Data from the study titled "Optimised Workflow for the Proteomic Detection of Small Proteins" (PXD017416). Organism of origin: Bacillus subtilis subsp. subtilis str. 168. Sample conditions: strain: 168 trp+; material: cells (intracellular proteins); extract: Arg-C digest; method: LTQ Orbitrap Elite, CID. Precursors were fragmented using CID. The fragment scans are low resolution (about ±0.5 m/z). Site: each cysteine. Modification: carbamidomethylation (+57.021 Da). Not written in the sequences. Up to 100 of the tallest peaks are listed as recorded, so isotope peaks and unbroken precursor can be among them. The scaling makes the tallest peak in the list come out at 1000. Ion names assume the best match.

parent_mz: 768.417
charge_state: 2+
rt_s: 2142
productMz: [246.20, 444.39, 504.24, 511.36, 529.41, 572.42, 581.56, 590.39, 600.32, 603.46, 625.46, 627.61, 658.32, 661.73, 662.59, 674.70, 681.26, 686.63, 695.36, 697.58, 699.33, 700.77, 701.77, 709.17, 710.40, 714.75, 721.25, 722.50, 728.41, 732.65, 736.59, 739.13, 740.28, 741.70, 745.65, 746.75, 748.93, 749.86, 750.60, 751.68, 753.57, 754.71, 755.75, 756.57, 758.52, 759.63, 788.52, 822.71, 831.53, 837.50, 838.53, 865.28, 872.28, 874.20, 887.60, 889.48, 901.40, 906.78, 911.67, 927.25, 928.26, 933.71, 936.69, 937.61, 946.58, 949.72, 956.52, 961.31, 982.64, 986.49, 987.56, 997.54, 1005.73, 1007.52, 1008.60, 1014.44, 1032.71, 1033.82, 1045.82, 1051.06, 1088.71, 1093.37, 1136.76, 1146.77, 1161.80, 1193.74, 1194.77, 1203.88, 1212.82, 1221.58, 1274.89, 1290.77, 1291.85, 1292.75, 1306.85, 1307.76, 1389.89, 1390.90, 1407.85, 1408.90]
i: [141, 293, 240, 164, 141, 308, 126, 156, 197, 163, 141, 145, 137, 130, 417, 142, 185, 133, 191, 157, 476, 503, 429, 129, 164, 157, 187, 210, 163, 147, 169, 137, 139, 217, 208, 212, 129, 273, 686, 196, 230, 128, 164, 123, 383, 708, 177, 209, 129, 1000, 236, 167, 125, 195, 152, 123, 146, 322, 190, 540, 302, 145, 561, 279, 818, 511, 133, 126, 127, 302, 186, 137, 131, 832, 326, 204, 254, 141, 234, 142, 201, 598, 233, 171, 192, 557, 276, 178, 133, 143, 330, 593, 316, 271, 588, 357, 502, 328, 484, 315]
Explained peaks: 246.20 y2, 504.24 y4 or y9(2+), 511.36 b5-18, 529.41 b5, 600.32 b6, 603.46 y5, 750.60 y6, 751.68 y6 13C, 759.63 p-18(2+), 837.50 y7, 838.53 y7 13C, 933.71 b9, 936.69 y8, 937.61 y8 13C, 1007.52 y9, 1008.60 y9 13C, 1032.71 b10, 1033.82 b10 13C, 1136.76 y10, 1161.80 b11, 1193.74 y11, 1194.77 y11 13C, 1290.77 b12, 1291.85 b12 13C, 1306.85 y12, 1307.76 y12 13C, 1389.89 b13, 1390.90 b13 13C, 1407.85 y13, 1408.90 y13 13C
Call: KTLGEAVSFVEEVK
Est. probability: 99%
Could also be: none
Theoretical neutral mass: 1534.8243 Da
Share of listed intensity explained: 42%
Bonds covered: 13 of 13
Measured neutral mass: 1534.819 Da
Cleavage: one end was not made by the enzyme
Residues the ladder does not order: none